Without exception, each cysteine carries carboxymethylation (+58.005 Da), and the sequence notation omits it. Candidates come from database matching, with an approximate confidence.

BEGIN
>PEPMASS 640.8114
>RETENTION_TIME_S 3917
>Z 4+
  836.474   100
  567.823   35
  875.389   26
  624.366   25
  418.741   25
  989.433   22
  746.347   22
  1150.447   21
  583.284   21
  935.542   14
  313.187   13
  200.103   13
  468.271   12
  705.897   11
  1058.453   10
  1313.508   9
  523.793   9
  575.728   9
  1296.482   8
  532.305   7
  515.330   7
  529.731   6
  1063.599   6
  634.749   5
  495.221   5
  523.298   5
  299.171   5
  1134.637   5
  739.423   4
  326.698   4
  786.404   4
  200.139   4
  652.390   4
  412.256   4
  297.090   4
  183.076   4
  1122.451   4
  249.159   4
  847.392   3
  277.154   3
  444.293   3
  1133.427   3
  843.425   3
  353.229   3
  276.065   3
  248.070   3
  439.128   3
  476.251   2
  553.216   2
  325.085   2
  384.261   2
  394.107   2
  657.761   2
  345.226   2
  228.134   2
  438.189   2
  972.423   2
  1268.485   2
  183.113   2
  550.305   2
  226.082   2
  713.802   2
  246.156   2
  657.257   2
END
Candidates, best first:
1) RPVDDYENCYLAQVPSHAVVAR (99%)
Modified residues: only the fixed ones | Chemical formula: C111H170N32O36S | Monoisotopic mass: 2559.2176 Da | Precursor error: -0.4 ppm | Bonds covered: 17 of 21 | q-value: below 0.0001 | Measured neutral mass: 2559.216 Da | Residues the ladder does not order: R1-V3, A21-R22
Peaks accounted for: 200.103 is AQ internal, 200.139 is QV-CO internal, 228.134 is QV internal, 246.156 is y2, 248.070 is NC-CO internal, 249.159 is YL-CO internal, 276.065 is NC internal, 277.154 is YL internal, 297.090 is CY-CO internal, 299.171 is AQV internal, 313.187 is LAQ internal, 325.085 is CY internal, 326.698 is y6++, 345.226 is y3, 353.229 is b3, 412.256 is LAQV internal, 418.741 is y8++, 439.128 is NCY internal, 444.293 is y4, 468.271 is y9++, 476.251 is YLAQ internal, 495.221 is b8++, 515.330 is y5, 523.298 is y10-H2O++, 523.793 is y10-NH3++, 532.305 is y10++, 567.823 is y11++, 575.728 is b9++, 583.284 is b5, 624.366 is y12++, 652.390 is y6, 657.257 is b10++, 657.761 is b10++ M+1, 705.897 is y13++, 713.802 is b11++, 739.423 is y7, 746.347 is b6, 786.404 is y14++, 836.474 is y8, 843.425 is y15++, 847.392 is a7, 875.389 is b7, 935.542 is y9, 989.433 is b8, 1063.599 is y10, 1122.451 is a9, 1133.427 is b9-NH3, 1134.637 is y11, 1150.447 is b9, 1296.482 is b10-NH3, 1313.508 is b10

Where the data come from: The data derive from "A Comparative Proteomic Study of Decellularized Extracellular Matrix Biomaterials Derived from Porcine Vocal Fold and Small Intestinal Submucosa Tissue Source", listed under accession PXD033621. Source organism: Sus scrofa. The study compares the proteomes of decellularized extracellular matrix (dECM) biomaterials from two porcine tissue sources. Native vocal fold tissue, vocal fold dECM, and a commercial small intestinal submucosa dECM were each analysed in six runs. Sample conditions: material: vocal fold; treatment: native (not decellularized). Proteins were digested with trypsin. Mass spectrometer used: Orbitrap Fusion.